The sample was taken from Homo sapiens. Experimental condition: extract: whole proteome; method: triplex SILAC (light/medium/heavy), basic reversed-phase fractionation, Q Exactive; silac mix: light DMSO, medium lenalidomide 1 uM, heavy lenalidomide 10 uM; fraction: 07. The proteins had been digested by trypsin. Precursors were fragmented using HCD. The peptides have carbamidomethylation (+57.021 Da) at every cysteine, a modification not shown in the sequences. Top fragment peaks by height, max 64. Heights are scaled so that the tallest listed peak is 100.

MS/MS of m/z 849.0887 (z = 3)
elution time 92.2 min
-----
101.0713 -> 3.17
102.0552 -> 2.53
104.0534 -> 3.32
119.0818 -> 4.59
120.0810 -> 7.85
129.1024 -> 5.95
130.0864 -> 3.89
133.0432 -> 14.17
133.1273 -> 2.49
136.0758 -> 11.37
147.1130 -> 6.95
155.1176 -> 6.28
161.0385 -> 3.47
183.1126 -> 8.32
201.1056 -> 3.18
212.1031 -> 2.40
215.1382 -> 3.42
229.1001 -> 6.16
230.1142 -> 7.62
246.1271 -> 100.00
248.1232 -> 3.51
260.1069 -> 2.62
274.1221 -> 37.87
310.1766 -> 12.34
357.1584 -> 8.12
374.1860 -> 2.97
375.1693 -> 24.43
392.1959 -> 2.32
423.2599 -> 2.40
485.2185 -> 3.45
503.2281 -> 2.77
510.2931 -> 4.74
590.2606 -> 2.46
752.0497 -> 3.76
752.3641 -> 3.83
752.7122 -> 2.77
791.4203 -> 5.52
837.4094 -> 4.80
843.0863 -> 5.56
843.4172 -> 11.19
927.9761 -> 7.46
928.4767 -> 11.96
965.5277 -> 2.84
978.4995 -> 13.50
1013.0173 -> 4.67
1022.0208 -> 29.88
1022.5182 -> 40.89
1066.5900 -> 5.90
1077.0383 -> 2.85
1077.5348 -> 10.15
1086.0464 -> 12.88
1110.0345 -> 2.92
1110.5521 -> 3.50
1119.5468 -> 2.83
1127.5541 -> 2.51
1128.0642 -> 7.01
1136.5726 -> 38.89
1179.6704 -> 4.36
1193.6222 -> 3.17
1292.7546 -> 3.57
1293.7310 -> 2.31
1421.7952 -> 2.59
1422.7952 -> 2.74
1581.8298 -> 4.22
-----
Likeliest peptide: CLTQSTCLCELLTDRLASLYK, probability 99%
Mods: only the fixed ones | Molecular formula: C107H181N29O36S3 | Precursor mass error: +2.2 ppm | Bonds covered: 14 of 20 | Protein: FHF complex subunit HOOK interacting protein 2A (FHIP2A, Q5W0V3) | Protein positions: 298-318 | Organism: Homo sapiens | Observed mass: 2544.244 Da | Residues whose order the peaks leave open: C1-L2, C7-L8, T13-A17
Peak labels:
-----
101.0713 -> 3.17 <Imm-Q>
102.0552 -> 2.53 <Imm-E>
104.0534 -> 3.32 <none>
119.0818 -> 4.59 <none>
120.0810 -> 7.85 <none>
129.1024 -> 5.95 <y1-H2O>
130.0864 -> 3.89 <y1-NH3>
133.0432 -> 14.17 <a1>
133.1273 -> 2.49 <none>
136.0758 -> 11.37 <Imm-Y>
147.1130 -> 6.95 <y1>
155.1176 -> 6.28 <none>
161.0385 -> 3.47 <none>
183.1126 -> 8.32 <none>
201.1056 -> 3.18 <none>
212.1031 -> 2.40 <TQ-H2O internal>
215.1382 -> 3.42 <LT internal>
229.1001 -> 6.16 <none>
230.1142 -> 7.62 <TQ internal>
246.1271 -> 100.00 <a2>
248.1232 -> 3.51 <none>
260.1069 -> 2.62 <none>
274.1221 -> 37.87 <b2>
310.1766 -> 12.34 <y2>
357.1584 -> 8.12 <b3-H2O>
374.1860 -> 2.97 <none>
375.1693 -> 24.43 <b3>
392.1959 -> 2.32 <none>
423.2599 -> 2.40 <y3>
485.2185 -> 3.45 <b4-H2O>
503.2281 -> 2.77 <b4>
510.2931 -> 4.74 <y4>
590.2606 -> 2.46 <b5>
752.0497 -> 3.76 <none>
752.3641 -> 3.83 <none>
752.7122 -> 2.77 <none>
791.4203 -> 5.52 <y13++>
837.4094 -> 4.80 <none>
843.0863 -> 5.56 <prec-H2O+++>
843.4172 -> 11.19 <prec-NH3+++>
927.9761 -> 7.46 <y15++>
928.4767 -> 11.96 <y15++ M+1>
965.5277 -> 2.84 <none>
978.4995 -> 13.50 <y16++>
1013.0173 -> 4.67 <y17-H2O++>
1022.0208 -> 29.88 <y17++>
1022.5182 -> 40.89 <y17++ M+1>
1066.5900 -> 5.90 <y9>
1077.0383 -> 2.85 <y18-H2O++>
1077.5348 -> 10.15 <y18-NH3++>
1086.0464 -> 12.88 <y18++>
1110.0345 -> 2.92 <b19-NH3++>
1110.5521 -> 3.50 <none>
1119.5468 -> 2.83 <none>
1127.5541 -> 2.51 <y19-H2O++>
1128.0642 -> 7.01 <y19-NH3++>
1136.5726 -> 38.89 <y19++>
1179.6704 -> 4.36 <y10>
1193.6222 -> 3.17 <none>
1292.7546 -> 3.57 <y11>
1293.7310 -> 2.31 <none>
1421.7952 -> 2.59 <y12>
1422.7952 -> 2.74 <y12 M+1>
1581.8298 -> 4.22 <y13>
-----